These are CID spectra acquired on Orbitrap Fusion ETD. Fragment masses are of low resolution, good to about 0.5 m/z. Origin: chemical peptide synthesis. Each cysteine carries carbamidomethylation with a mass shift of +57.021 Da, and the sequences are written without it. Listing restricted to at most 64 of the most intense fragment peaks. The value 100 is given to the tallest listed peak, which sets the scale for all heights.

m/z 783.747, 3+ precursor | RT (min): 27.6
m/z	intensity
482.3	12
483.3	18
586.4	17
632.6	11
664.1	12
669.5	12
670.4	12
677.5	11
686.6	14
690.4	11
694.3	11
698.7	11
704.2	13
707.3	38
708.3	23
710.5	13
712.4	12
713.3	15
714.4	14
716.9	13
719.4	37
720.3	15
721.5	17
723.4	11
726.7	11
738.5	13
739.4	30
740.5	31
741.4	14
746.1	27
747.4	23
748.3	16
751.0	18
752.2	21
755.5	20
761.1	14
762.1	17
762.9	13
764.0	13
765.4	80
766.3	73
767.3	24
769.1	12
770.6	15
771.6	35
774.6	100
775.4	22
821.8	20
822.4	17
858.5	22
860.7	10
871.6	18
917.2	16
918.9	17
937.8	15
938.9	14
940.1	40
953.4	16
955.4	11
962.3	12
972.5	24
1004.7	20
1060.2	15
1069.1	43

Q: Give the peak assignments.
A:
| m/z | ion |
|---|---|
| 586.4 | y(10)++ |
| 707.3 | b(6) |
| 771.6 | y(14)++ |
| 858.5 | y(7) |
| 871.6 | y(16)++ |
| 940.1 | y(17)++ |
| 972.5 | y(8) |
| 1004.7 | y(18)++ |
| 1069.1 | y(19)++ |

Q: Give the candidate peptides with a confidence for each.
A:
#1 IVEEHVTSLGLAQNPENQSRK (confidence 0.99)

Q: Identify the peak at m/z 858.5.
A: m/z 858.5 represents y(7), namely the last 7 residues (PENQSRK), charge 1+.